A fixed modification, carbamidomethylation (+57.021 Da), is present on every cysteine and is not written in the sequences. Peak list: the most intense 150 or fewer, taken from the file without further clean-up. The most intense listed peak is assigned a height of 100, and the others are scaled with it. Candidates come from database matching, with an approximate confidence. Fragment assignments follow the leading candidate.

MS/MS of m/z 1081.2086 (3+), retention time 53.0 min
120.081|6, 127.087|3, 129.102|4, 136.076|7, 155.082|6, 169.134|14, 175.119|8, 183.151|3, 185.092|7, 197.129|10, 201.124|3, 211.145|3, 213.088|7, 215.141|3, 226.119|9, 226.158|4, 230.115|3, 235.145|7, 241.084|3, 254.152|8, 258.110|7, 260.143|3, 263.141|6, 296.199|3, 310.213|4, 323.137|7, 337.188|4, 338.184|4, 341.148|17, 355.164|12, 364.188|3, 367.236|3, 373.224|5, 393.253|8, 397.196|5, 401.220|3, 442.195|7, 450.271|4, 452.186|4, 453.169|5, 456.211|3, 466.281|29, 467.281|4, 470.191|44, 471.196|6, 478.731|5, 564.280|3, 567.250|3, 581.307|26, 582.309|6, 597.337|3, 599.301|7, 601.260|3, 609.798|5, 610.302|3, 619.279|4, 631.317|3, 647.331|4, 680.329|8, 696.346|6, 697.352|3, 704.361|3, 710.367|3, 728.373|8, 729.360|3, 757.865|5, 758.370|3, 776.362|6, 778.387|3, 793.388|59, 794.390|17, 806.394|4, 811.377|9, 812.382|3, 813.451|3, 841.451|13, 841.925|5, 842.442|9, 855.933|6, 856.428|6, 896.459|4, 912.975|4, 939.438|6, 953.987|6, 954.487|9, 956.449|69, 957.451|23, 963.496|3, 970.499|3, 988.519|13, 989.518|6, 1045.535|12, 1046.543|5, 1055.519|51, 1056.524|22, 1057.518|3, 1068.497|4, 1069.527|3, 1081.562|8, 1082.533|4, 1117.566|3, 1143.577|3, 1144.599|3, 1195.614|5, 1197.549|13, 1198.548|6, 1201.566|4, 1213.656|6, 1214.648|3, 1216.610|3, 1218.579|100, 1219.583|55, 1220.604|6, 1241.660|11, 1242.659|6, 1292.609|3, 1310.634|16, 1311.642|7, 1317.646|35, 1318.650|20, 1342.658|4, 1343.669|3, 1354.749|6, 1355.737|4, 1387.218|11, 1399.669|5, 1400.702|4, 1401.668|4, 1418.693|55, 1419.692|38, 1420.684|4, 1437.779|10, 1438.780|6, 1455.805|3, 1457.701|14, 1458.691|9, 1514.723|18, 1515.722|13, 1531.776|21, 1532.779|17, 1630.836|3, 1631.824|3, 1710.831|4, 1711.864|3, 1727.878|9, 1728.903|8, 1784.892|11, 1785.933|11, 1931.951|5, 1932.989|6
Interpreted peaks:
ion	m/z
y1	175.119
y2	338.184
y3	466.281
y4	581.307
y5	696.346
y6	793.388
y6^2	397.196
y7	956.449
y7^2	478.731
y8	1055.519
y9	1218.579
y9^2	609.798
y10	1317.646
y11	1418.693
y12	1531.776
y13	1630.836
y14	1727.878
y15	1784.892
b2	213.088
b3	341.148
b4	470.191
b5	567.250
b6	680.329
b7	811.377
b9	1068.497
b10	1197.549
b11	1310.634
b12	1457.701
b12^2	729.360
b13	1514.723
b13^2	757.865
b14^2	806.394
b15	1710.831
b15^2	855.933
b20^2	1143.577
y4-NH3	564.280
y6-NH3	776.362
y7-NH3	939.438
y9-NH3	1201.566
y11-H2O	1400.702
y11-NH3	1401.668
b3-H2O	323.137
b4-H2O	452.186
b4-NH3	453.169
b11-H2O	1292.609
b17-H2O^2	953.987
b17-NH3^2	954.487
b21-NH3^2	1216.610
a2	185.092
a4	442.195
internal GP-CO	127.087
internal GP	155.082
internal PV-CO	169.134
internal PI-CO	183.151
internal PV	197.129
internal TV	201.124
internal PI	211.145
internal LT	215.141
internal PQ	226.119
internal QE-CO	230.115
internal VY-CO	235.145
internal GPV	254.152
internal QE	258.110
internal MK	260.143
internal VY	263.141
internal PVL	310.213
internal PQE	355.164
internal TVY	364.188
internal GPVL	367.236
internal FGPV	401.220
internal PDDK	456.211
internal PDDKY	619.279
imm. F	120.081
imm. Y	136.076
y3 13C	467.281
b4 13C	471.196
y4 13C	582.309
y9^2 13C	610.302
y5 13C	697.352
b13^2 13C	758.370
y6 13C	794.390
b7 13C	812.382
b15^2 13C	856.428
y7 13C	957.451
y8 13C	1056.524
y8 13C2	1057.518
b10 13C	1198.548
y9 13C	1219.583
b11 13C	1311.642
y10 13C	1318.650
y11 13C	1419.692
y11 13C2	1420.684
b13 13C	1515.722
y12 13C	1532.779
Call: DPQEPIMKEEIFGPVLTVYVYPDDKYR - near certain
Elemental formula: C150H225N33O45S | Matched intensity: 79% | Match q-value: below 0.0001 | Protein: Delta-1-pyrroline-5-carboxylate dehydrogenase, mitochondrial (Aldh4a1, Q8CHT0) | Residues the ladder does not order: D1-P2, K8-E9

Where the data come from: Organism(s): Mus musculus. The study asks how amino acids regulate ammonia removal and shows that SIRT4 removes lysine carbamylation from ornithine transcarbamylase (OTC K307) to inactivate it. These two runs are carbamyl-lysine-enriched peptide analyses of mouse liver, used to screen for carbamylated proteins. Cleavage enzyme: trypsin. MS instrument: Orbitrap Fusion Lumos | fragmentation: HCD.